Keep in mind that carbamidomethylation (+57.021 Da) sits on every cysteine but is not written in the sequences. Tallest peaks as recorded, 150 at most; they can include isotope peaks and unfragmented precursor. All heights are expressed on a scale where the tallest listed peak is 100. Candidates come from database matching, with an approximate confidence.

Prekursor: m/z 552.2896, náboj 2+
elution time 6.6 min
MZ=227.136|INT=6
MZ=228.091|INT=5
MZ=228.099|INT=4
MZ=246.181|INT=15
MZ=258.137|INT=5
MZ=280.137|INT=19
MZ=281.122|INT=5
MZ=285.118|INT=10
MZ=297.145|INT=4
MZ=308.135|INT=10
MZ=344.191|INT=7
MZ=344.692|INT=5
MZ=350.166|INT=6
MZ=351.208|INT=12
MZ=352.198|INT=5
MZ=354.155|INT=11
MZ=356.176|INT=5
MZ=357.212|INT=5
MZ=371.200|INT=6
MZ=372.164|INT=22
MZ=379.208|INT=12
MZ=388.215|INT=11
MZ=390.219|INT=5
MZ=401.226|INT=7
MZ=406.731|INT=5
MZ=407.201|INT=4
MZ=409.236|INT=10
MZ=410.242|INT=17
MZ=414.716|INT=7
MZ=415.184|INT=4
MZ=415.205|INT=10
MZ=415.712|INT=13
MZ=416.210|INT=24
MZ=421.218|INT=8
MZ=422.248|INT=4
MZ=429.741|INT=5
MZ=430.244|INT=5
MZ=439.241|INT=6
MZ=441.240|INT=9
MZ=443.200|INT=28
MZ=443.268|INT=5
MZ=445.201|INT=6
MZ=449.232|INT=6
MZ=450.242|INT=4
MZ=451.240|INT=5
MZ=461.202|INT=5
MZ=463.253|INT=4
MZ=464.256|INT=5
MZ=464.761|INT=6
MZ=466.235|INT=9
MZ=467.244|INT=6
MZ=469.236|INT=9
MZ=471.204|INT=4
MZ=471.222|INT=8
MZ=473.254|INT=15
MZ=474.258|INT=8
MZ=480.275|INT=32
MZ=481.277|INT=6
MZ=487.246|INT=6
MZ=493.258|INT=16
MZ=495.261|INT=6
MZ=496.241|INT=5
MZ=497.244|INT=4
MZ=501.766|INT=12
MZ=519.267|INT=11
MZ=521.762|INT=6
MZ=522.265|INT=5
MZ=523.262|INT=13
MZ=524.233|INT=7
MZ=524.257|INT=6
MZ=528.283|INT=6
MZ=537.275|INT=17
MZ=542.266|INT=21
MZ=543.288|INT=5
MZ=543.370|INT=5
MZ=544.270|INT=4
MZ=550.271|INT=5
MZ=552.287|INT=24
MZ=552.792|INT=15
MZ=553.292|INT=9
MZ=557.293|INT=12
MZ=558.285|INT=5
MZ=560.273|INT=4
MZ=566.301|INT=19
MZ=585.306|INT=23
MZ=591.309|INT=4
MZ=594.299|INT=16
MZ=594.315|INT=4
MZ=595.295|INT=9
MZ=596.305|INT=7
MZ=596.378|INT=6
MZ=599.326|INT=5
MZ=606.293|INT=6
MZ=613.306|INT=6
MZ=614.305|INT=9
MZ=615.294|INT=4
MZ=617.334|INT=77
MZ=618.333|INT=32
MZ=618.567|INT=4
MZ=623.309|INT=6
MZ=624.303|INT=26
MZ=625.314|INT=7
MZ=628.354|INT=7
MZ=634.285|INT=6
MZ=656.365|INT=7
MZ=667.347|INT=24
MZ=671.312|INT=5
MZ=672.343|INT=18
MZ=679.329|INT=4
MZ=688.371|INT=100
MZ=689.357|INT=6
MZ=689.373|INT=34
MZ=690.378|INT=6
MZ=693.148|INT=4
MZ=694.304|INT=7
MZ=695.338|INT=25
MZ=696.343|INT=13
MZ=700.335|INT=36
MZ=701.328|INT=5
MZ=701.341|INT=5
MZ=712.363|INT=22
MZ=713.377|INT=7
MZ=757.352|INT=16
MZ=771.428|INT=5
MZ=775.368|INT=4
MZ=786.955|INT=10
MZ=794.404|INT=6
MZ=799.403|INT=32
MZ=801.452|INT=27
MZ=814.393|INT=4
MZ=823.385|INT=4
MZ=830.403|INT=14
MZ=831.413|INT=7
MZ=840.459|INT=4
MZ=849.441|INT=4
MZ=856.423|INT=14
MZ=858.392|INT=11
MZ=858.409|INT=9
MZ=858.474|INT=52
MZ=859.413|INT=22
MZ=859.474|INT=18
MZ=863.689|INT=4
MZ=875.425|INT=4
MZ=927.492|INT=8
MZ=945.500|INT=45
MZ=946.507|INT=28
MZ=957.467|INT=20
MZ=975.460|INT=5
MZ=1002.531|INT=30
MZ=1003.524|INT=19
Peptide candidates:
1. TGSGLAHAYVK | 99%
Formula: C49H78N14O15
Calculated monoisotopic mass: 1102.5771 Da
Mass error: -11.3 ppm
Matched intensity: 52%
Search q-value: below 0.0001
Neutral mass: 1102.565 Da
Order taken from the database: none
Explained peaks: 246.181 y2, 409.236 y3, 480.275 y4, 617.334 y5, 688.371 y6, 801.452 y7, 401.226 y7++, 858.474 y8, 429.741 y8++, 945.500 y9, 473.254 y9++, 1002.531 y10, 501.766 y10++, 416.210 b5, 487.246 b6, 624.303 b7, 695.338 b8, 858.409 b9, 957.467 b10, 463.253 y4-NH3, 927.492 y9-H2O, 464.256 y9-H2O++, 493.258 y10-NH3++, 228.099 b3-H2O, 285.118 b4-H2O, 469.236 b6-H2O, 606.293 b7-H2O, 388.215 a5, 596.305 a7, 667.347 a8, 830.403 a9, 543.288 prec-H2O++, 552.287 prec++, 280.137 int. AHA, 372.164 int. HAY, 443.200 int. AHAY, 430.244 y8++ 13C, 481.277 y4 13C, 552.792 prec++ 13C, 553.292 prec++ 13C2, 618.333 y5 13C, 689.373 y6 13C, 690.378 y6 13C2, 696.343 b8 13C, 831.413 a9 13C, 859.474 y8 13C, 946.507 y9 13C

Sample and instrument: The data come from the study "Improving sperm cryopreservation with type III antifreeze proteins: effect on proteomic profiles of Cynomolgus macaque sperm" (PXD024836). Experimental condition: organism: Macaca fascicularis; material: sperm. The peptides result from digestion with trypsin. Instrument for these spectra: timsTOF Pro.